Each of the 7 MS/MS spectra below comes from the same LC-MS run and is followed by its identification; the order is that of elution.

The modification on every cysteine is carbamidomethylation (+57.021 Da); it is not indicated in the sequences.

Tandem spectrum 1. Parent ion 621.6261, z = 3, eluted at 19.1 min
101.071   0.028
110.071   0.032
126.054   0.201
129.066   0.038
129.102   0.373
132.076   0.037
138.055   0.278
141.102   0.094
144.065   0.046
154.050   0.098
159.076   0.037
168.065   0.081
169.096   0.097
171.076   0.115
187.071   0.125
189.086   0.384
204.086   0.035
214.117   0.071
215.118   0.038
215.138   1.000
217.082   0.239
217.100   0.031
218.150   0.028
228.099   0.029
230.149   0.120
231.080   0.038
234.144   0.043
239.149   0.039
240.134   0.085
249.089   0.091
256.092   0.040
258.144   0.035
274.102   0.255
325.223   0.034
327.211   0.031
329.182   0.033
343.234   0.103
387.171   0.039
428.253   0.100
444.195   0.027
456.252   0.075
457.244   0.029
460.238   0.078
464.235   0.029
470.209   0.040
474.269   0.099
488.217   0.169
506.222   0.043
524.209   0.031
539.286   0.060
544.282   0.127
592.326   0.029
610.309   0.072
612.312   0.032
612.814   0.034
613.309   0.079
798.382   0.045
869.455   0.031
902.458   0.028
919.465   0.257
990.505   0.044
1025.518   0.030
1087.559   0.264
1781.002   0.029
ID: SEGAGESSAPAPTEKTESK
Confidence in the match: good, 90%
Peak identities:
y2+ 234.14
y4+ 464.24
y5+ 592.33
y8+ 919.47
y8++ 460.24
y9+ 990.51
y10+ 1087.56
y10++ 544.28
b2+ 217.08
b3+ 274.10
y1-H2O+ 129.10
b3-H2O+ 256.09
a2+ 189.09
int. APA 240.13

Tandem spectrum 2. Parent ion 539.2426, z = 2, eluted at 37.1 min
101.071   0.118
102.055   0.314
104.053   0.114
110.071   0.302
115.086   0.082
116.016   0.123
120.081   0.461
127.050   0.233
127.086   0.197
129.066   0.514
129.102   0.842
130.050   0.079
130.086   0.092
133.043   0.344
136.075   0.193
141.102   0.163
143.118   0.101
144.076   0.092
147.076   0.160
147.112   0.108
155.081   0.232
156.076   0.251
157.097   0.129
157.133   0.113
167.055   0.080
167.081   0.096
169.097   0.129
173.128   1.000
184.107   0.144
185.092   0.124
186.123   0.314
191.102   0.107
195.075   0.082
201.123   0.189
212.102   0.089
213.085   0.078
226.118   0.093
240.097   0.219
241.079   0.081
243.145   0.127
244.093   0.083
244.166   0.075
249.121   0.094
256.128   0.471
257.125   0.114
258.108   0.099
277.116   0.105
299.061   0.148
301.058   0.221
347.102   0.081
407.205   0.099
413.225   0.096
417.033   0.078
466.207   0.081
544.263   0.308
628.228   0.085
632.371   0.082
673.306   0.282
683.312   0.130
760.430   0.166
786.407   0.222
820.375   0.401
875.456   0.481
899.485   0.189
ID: EQFEMRTH
Confidence in the match: firm, 99%
Peak identities:
y1+ 156.08
y2+ 257.13
y3+ 413.23
y4+ 544.26
y5+ 673.31
y6+ 820.38
b2+ 258.11
y7-NH3++ 466.21
b2-H2O+ 240.10
b2-NH3+ 241.08
a1+ 102.06
imm. Q 101.07
imm. M 104.05
imm. H 110.07
imm. F 120.08

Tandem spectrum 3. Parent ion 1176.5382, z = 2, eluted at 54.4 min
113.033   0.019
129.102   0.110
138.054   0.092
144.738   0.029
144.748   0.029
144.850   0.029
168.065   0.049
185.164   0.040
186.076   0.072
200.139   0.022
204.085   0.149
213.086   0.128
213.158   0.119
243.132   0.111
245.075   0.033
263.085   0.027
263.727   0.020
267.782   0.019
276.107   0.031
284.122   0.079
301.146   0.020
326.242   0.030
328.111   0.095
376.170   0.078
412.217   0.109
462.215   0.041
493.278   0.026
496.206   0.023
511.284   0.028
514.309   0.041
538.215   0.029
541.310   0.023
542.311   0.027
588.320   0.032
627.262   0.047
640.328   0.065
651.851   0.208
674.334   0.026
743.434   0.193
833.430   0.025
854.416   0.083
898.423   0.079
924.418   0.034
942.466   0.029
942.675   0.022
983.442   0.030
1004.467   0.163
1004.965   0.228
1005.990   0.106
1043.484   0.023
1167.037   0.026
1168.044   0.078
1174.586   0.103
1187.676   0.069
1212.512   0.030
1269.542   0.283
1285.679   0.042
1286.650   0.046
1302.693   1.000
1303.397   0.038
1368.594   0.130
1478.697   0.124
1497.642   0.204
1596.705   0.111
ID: EVDPDAKVEVGCQSYCGPGRK isolated at M+1
Confidence in the match: firm, 99%
Peak identities:
y5+ 514.31
y6+ 674.33
y8+ 924.42
y10+ 1212.51
y11+ 1269.54
y12+ 1368.59
y13+ 1497.64
y14+ 1596.71
y16++ 898.42
y18++ 1004.47
b6+ 627.26
b8+ 854.42
b9+ 983.44
y1-H2O+ 129.10
b5-H2O+ 538.22
prec-H2O++ 1167.04
int. PDA 284.12
int. DPD 328.11
int. PDAK 412.22
int. PDAKV 511.28
y18++ iso1 1004.97

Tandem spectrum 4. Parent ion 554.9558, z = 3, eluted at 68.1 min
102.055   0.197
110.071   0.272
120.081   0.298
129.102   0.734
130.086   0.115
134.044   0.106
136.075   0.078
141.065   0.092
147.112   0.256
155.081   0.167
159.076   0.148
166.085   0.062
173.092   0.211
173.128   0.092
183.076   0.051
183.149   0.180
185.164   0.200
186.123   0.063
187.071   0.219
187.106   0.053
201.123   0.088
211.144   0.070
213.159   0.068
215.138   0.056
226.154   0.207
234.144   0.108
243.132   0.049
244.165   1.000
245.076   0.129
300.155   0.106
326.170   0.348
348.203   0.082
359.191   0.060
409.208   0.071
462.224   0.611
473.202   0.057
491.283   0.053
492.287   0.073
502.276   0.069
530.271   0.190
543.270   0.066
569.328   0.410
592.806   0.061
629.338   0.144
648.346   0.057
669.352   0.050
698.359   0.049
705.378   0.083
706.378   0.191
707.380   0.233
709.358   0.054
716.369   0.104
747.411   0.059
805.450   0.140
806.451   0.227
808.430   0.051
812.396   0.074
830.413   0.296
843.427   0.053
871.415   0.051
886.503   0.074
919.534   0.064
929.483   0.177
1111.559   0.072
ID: EAPIHVSNVM[Oxidation]PLDPK
Confidence in the match: good, 90%
Peak identities:
y1+ 147.11
y2+ 244.17
y3+ 359.19
y5+ 569.33
y6+ 716.37
y1-H2O+ 129.10
y1-NH3+ 130.09
y2-H2O+ 226.15
y6-H2O+ 698.36
b2-H2O+ 183.08
b5-H2O+ 530.27
b6-H2O+ 629.34
b8-H2O+ 830.41
a1+ 102.06
a2+ 173.09
int. PLD 326.17
int. PIH 348.20
int. M[Oxidation]PLD 473.20
int. PIHVSN 648.35
imm. H 110.07

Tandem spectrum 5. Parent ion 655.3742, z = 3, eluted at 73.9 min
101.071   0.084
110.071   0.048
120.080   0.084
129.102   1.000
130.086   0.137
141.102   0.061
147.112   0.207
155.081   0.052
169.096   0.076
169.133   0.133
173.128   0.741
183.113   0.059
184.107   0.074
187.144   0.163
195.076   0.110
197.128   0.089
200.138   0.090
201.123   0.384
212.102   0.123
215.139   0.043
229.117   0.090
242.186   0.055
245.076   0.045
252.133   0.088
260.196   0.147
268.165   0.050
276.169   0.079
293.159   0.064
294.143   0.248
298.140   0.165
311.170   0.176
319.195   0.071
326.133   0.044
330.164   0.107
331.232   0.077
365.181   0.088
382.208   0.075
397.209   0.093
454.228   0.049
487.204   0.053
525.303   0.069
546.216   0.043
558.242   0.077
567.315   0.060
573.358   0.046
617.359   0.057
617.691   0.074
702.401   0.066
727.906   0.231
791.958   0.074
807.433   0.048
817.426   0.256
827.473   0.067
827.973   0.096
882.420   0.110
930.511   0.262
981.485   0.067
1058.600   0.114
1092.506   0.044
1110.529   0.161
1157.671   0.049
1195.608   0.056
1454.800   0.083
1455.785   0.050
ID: NPVAKPAEVKIDEELALK
Confidence in the match: firm, 99%
Peak identities:
y1+ 147.11
y2+ 260.20
y3+ 331.23
y5+ 573.36
y6+ 702.40
y7+ 817.43
y8+ 930.51
y9+ 1058.60
y10+ 1157.67
y13+ 1454.80
y13++ 727.91
y14++ 791.96
y15++ 827.47
y17+++ 617.36
b2+ 212.10
b3+ 311.17
b4+ 382.21
b8+ 807.43
y1-H2O+ 129.10
y1-NH3+ 130.09
y2-H2O+ 242.19
b2-NH3+ 195.08
b3-H2O+ 293.16
b3-NH3+ 294.14
b4-NH3+ 365.18
a2+ 184.11
int. PVA 268.17
int. PAE 298.14
int. PAEV 397.21
int. IDEE 487.20
int. PAEVK 525.30
y17+++ iso1 617.69
y15++ iso1 827.97

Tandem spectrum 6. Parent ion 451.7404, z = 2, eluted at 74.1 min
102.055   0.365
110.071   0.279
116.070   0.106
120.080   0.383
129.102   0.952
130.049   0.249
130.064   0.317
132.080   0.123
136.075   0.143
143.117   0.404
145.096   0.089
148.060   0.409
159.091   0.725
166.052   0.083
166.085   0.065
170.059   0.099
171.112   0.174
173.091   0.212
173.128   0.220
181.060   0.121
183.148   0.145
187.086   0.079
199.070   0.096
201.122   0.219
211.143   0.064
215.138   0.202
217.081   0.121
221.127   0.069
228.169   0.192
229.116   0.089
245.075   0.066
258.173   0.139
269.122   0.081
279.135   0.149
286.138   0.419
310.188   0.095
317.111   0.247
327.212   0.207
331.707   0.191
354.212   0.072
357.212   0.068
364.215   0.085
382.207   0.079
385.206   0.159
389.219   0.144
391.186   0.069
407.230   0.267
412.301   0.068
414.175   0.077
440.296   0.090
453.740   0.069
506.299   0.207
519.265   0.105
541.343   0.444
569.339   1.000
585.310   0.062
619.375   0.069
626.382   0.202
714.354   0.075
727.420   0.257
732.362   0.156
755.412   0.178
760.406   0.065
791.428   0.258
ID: AVRLEWE
Confidence in the match: good, 95%
Peak identities:
y1+ 148.06
y5+ 732.36
b2+ 171.11
b3+ 327.21
b4+ 440.30
b5+ 569.34
b6+ 755.41
y1-H2O+ 130.05
y5-H2O+ 714.35
b3-NH3+ 310.19
a2+ 143.12
a4+ 412.30
a5+ 541.34
a6+ 727.42
int. RLEW 585.31
imm. E 102.06
imm. W 159.09

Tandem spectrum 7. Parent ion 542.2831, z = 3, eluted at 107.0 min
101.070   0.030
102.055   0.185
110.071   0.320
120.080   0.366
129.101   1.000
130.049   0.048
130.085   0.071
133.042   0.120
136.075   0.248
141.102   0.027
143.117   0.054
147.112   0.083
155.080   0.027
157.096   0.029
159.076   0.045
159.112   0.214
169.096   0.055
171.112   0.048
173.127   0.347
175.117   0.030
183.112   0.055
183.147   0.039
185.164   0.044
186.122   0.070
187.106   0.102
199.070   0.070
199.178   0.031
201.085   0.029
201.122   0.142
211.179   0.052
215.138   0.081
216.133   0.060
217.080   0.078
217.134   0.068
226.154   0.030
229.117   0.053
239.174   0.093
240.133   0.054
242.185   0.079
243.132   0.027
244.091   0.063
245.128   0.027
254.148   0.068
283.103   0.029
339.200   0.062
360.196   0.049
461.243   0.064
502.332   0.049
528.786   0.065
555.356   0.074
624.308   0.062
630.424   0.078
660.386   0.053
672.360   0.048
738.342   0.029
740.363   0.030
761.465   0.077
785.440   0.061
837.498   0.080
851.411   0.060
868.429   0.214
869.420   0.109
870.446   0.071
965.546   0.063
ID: SLNETDGFMKLITR
Confidence in the match: good, 85%
Peak identities:
y1+ 175.12
y4+ 502.33
y5+ 630.42
y6+ 761.47
y8+ 965.55
b2+ 201.12
y3-H2O++ 186.12
b2-H2O+ 183.11
a2+ 173.13
imm. E 102.06
imm. F 120.08

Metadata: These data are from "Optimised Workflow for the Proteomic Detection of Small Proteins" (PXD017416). Sample origin: Bacillus subtilis subsp. subtilis str. 168. Proteolysis was carried out with trypsin. Fragmentation by HCD.